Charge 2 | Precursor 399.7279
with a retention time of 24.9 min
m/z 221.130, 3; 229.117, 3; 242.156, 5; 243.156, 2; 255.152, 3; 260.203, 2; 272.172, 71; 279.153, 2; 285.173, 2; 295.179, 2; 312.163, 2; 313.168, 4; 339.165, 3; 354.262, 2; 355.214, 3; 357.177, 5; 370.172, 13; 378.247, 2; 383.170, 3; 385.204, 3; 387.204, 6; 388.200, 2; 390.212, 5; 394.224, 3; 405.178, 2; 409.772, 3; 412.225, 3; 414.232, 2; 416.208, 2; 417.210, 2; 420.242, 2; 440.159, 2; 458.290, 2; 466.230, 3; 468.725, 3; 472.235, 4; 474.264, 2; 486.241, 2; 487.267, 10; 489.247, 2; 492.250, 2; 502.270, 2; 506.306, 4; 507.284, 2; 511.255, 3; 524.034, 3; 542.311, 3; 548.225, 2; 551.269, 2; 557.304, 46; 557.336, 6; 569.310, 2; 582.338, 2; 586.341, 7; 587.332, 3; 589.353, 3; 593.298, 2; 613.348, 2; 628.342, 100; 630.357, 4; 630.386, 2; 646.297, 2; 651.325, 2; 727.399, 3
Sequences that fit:
* AVAGIDPR: 95%
Molecular formula: C34H59N11O11 | Calculated mass: 797.4396 Da | Precursor error: +2.1 ppm | Explained intensity: 61% | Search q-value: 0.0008 | From protein: Phosphate acetyltransferase (pta, A0AAP2H308) | Position in protein: 198-205 | Protein's organism: Phocaeicola dorei
Peak labels: {"int. ID": 229.12, "y2": 272.17, "y5^2": 279.15, "int. AGID": 357.18, "y3-NH3": 370.17, "y3": 387.20, "y5": 557.30, "y6": 628.34, "y7": 727.40}

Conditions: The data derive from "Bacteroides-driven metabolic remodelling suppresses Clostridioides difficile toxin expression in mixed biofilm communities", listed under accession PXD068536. Sample from Phocaeicola dorei CL02T00C15. Sample conditions: strain: CL02T00C15; medium: SAB+ broth. Proteins were digested with trypsin. Recorded on timsTOF Pro.